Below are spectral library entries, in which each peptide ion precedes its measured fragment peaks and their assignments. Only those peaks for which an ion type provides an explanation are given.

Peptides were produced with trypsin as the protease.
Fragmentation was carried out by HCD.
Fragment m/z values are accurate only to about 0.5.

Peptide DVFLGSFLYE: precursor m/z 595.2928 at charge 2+
120.0 56 imm F
130.1 16 y1-H2O
136.1 100 imm Y
148.1 41 y1
187.1 54 a2
215.1 25 b2
311.1 31 y2
362.2 19 b3
475.2 6 b4
601.3 5 b6-H2O
619.2 4 b6
Confidence: very strong